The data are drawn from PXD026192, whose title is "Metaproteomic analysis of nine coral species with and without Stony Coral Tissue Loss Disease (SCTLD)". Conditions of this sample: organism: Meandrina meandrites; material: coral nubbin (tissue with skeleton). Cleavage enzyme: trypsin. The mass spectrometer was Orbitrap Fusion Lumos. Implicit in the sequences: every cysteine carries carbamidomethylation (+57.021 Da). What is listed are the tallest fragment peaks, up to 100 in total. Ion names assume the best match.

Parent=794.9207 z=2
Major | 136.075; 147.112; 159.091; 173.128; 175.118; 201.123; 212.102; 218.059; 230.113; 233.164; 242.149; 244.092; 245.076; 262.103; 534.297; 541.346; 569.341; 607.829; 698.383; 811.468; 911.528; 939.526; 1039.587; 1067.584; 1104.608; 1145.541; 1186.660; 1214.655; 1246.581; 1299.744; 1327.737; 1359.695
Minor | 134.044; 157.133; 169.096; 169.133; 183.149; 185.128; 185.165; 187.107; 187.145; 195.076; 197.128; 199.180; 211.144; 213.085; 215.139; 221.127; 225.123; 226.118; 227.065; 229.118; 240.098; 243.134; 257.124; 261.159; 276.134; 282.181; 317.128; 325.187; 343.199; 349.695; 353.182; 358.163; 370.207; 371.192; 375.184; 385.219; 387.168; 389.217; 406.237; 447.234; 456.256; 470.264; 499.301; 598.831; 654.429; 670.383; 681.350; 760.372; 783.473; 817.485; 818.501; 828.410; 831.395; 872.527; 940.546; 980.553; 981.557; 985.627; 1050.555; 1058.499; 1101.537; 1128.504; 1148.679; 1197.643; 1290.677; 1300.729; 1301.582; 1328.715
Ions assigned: 134.044: y1 +D, 262.103: y2 +Q, 375.184: y3 +I, 385.219: b3 +LRD, 456.256: b4 +A, 569.341: b5 +L, 698.383: b6 +E, 349.695: b6++, 811.468: b7 +L, 406.237: b7++, 939.526: b8 +Q, 470.264: b8++, 1067.584: b9 +Q, 534.297: b9++, 1214.655: b10 +F, 607.829: b10++, 1327.737: b11 +I, 244.092: y2-H2O, 245.076: y2-NH3, 358.163: y3-NH3, 681.350: b6-NH3, 1050.555: b9-NH3, 598.831: b10-H2O++, 541.346: a5, 670.383: a6, 783.473: a7, 911.528: a8, 1039.587: a9, 1186.660: a10, 1299.744: a11, 157.133: int AL-CO, 185.128: int AL, 215.139: int LE-CO, 225.123: int LE-H2O, 233.164: int FI-CO, 242.149: int LQ, 243.134: int LE, 257.124: int QQ, 261.159: int FI, 276.134: int QF, 353.182: int ELQ-H2O, 370.207: int LQQ, 371.192: int ELQ, 389.217: int QFI
Candidates:
1) LRDALELQQFIQD (0.99)
Modifications: none | Monoisotopic mass: 1587.8257 Da | Error: +0.7 ppm | Specificity: one end was not made by the enzyme